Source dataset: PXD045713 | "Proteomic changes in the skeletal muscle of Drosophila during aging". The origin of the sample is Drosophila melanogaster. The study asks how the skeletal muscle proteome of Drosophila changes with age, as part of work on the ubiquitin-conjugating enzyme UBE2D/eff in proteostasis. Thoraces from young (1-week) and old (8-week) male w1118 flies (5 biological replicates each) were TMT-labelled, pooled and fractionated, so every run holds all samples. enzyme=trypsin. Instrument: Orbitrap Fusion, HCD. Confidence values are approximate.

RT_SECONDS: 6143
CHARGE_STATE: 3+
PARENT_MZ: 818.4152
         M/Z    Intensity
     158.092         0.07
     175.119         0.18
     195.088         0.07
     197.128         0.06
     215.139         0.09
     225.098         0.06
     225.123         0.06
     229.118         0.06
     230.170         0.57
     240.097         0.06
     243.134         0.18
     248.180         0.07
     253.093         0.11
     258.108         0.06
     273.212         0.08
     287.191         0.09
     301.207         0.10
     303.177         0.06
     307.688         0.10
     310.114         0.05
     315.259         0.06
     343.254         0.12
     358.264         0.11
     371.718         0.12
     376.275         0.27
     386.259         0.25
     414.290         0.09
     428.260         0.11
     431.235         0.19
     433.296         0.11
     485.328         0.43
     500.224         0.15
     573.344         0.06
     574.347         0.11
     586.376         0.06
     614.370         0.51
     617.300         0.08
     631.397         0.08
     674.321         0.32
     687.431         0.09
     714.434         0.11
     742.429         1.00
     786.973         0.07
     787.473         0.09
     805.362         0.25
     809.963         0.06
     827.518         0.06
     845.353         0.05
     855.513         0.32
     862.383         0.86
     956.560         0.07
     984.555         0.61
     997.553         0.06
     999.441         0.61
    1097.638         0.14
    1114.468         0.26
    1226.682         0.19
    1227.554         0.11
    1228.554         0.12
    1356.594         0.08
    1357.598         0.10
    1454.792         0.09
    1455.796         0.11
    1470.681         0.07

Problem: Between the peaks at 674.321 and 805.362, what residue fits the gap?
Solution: The step is 131.041; methionine (M) has residue mass 131.040 and matches it.

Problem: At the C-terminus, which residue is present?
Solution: Arginine, R.

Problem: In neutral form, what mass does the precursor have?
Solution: The expression (m/z − 1.00728) × 3 evaluates to 2452.224 Da.

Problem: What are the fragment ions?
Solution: y1 = 175.119 | y3 = 303.177 | y4 = 431.235 | y6 = 617.300 | y7 = 674.321 | y8 = 805.362 | y9 = 862.383 | y10 = 999.441 | y10²⁺ = 500.224 | y11 = 1114.468 | y12 = 1227.554 | y13 = 1356.594 | b1 = 287.191 | b2 = 386.259 | b3 = 485.328 | b4 = 614.370 | b5 = 742.429 | b6 = 855.513 | b7 = 984.555 | b8 = 1097.638 | b9 = 1226.682 | b11 = 1454.792 | y1-NH3 = 158.092 | y9-NH3 = 845.353 | a2 = 358.264 | a4 = 586.376 | a5 = 714.434 | a6 = 827.518 | a7 = 956.560 | internal-HG = 195.088 | internal-LE-CO = 215.139 | internal-DH-CO = 225.098 | internal-LE-H2O = 225.123 | internal-VE = 229.118 | internal-EQ-H2O = 240.097 | internal-LE = 243.134 | internal-DH = 253.093 | internal-EQ = 258.108 | internal-DHG = 310.114 | tag ion = 230.170 | y12 isotope = 1228.554 | y13 isotope = 1357.598 | b11 isotope = 1455.796

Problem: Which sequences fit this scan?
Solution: (tmt)-GVVEQLELEIDHGMGGEQGAR
Chance of being right: 99%

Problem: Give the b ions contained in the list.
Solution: b1, b2, b3, b4, b5, b6, b7, b8, b9 and b11.

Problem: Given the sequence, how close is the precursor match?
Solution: By calculation the m/z is 818.4146, which means an error of +0.8 ppm.

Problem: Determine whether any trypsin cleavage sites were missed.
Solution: The peptide contains none.